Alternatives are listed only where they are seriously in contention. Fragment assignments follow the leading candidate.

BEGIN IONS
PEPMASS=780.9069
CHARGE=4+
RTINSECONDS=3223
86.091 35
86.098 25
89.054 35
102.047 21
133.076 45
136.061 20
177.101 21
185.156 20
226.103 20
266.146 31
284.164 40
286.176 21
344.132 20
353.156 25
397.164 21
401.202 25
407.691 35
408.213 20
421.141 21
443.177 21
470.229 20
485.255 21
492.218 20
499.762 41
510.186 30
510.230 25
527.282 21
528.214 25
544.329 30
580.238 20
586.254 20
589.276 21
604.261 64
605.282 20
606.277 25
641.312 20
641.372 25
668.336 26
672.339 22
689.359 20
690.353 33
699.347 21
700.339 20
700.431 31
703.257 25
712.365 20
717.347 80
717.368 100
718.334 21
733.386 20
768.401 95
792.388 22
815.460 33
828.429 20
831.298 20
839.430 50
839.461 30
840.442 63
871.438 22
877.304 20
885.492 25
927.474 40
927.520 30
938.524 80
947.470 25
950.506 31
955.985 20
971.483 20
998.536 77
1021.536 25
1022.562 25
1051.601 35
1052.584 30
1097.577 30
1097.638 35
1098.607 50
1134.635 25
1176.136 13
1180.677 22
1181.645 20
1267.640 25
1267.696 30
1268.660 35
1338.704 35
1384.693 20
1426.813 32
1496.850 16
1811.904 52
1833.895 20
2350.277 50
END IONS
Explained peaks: 768.401 = y7; 839.430 = y8; 938.524 = y9; 1051.601 = y10; 1267.640 = y12; 1338.704 = y13; 1811.904 = y19; 955.985 = y20(2+); 1097.577 = y23(2+); 604.261 = b5; 717.347 = b6; 998.536 = b9; 510.230 = y4-NH3; 947.470 = y20-NH3(2+); 586.254 = b5-H2O; 699.347 = b6-H2O; 700.339 = b6-NH3; 689.359 = a6; 401.202 = ASEI internal; 86.098 = Imm-L/I
Possible peptides:
- [Carbamidomethyl]-APYTNLPIAVLVNGGSASASEIVAGALQDHK	very low, 30%
- other	moderate, 70%
Neutral mass: 3119.598 Da

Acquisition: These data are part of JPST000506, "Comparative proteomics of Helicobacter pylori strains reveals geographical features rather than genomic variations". Digestion of the proteins employed trypsin.